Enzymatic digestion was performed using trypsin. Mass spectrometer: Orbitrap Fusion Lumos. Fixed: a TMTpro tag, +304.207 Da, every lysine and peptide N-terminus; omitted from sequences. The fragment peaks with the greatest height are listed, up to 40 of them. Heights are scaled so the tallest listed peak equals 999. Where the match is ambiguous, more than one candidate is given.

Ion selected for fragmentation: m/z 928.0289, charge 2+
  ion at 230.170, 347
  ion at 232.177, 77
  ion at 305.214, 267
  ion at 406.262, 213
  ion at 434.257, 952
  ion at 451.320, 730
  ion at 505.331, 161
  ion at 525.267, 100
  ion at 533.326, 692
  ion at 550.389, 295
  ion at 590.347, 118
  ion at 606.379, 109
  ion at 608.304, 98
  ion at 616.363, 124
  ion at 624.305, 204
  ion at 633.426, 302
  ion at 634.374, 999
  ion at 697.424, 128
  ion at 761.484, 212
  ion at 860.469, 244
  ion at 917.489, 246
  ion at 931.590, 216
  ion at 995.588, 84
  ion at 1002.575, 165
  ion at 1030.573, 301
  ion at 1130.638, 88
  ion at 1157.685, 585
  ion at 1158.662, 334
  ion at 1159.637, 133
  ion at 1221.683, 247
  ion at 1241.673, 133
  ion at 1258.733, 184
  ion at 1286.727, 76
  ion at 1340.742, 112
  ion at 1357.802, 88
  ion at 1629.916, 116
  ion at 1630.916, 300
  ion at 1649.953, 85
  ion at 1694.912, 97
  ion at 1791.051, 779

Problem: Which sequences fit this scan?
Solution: EVTPEGLQM(+15.99)VK (99%)

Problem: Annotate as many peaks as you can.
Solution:
* 305.214 = tag ion
* 406.262 = a1
* 434.257 = b1
* 451.320 = y1
* 505.331 = a2
* 525.267 = internal PEGLQ
* 533.326 = b2
* 550.389 = y2
* 606.379 = a3
* 616.363 = b3-H2O
* 633.426 = y3-CH4SO
* 634.374 = b3
* 697.424 = y3
* 761.484 = y4-CH4SO
* 860.469 = b5
* 917.489 = b6
* 931.590 = y6-CH4SO
* 995.588 = y6
* 1002.575 = a7
* 1030.573 = b7
* 1157.685 = y8-CH4SO
* 1221.683 = y8
* 1241.673 = b9-CH4SO
* 1258.733 = y9-CH4SO
* 1340.742 = b10-CH4SO
* 1357.802 = y10-CH4SO

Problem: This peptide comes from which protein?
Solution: Bifunctional phosphoribosylaminoimidazole carboxylase/phosphoribosylaminoimidazole succinocarboxamide synthetase (Paics, Q9DCL9), residues 236 to 246.